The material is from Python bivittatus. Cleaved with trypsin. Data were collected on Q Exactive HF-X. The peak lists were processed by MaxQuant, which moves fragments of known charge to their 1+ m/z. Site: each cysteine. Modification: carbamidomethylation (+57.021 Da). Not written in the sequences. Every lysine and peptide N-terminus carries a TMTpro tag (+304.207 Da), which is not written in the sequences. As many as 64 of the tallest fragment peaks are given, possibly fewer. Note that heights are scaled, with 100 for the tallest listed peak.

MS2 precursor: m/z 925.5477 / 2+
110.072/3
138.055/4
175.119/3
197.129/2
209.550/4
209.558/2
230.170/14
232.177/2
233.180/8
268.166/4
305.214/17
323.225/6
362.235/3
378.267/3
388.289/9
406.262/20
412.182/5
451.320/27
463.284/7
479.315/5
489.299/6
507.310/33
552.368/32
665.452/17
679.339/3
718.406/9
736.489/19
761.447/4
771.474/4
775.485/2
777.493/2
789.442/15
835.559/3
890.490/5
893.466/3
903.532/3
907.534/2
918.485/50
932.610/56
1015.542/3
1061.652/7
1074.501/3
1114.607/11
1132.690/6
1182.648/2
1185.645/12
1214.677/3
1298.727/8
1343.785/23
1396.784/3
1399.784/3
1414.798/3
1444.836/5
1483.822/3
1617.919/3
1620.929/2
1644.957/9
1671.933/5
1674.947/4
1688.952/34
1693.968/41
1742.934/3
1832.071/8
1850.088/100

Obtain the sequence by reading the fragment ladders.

Precursor at m/z 925.5477 and 2+, hence neutral mass 1849.081 Da.

In the y series, reading runs from the C-terminus and begins at water plus a proton (19.018):
y1 451.320: +432.302 = K(+304.21)
y2 552.368: +101.048 = T
y3 665.452: +113.084 = L/I
y4 736.489: +71.037 = A
y5 835.559: +99.070 = V
y6 932.610: +97.051 = P
y7 1061.652: +129.042 = E
y8 1132.690: +71.038 = A
y10 1343.785: +211.095 = a gap (could be N + P, in either order)
y11 1444.836: +101.051 = T
What remains between the final y ion and the whole peptide (MH+)? 405.25 = T with the terminal +304.21

Starting from a proton (1.007), the b series reads from the N-terminus:
b1 406.262: +405.255 = T with the terminal +304.21
b2 507.310: +101.048 = T
b4 718.406: +211.096 = a gap (could be N + P, in either order)
b5 789.442: +71.036 = A
b6 918.485: +129.043 = E
b7 1015.542: +97.057 = P
b8 1114.607: +99.065 = V
b9 1185.645: +71.038 = A
b10 1298.727: +113.082 = L/I
b11 1399.784: +101.057 = T
From the final b ion to the full peptide (MH+, water subtracted): 432.29 = K(+304.21)

Putting the steps together: TT[211.096]AEPVALTK. This is not a full sequence. Each L may be isoleucine.

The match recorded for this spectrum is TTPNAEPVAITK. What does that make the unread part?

211.096 = PN (calculated 211.096)
Its calculated mass is 1849.081 Da, and the precursor gives 1849.081.

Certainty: 99%
What each peak is: [(451.320, "y1+ +K"), (552.368, "y2+ +T"), (665.452, "y3+ +I"), (736.489, "y4+ +A"), (835.559, "y5+ +V"), (932.610, "y6+ +P"), (1061.652, "y7+ +E"), (1132.690, "y8+ +A"), (1343.785, "y10+ +PN"), (1444.836, "y11+ +T"), (406.262, "b1+ +T"), (507.310, "b2+ +T"), (718.406, "b4+ +PN"), (789.442, "b5+ +A"), (918.485, "b6+ +E"), (1015.542, "b7+ +P"), (1114.607, "b8+ +V"), (1185.645, "b9+ +A"), (1298.727, "b10+ +I"), (1399.784, "b11+ +T"), (489.299, "b2-H2O+"), (378.267, "a1+"), (479.315, "a2+"), (761.447, "a5+"), (890.490, "a6+"), (1850.088, "prec+"), (197.129, "internal PV"), (268.166, "internal PVA"), (412.182, "internal PNAE"), (305.214, "intact tag")]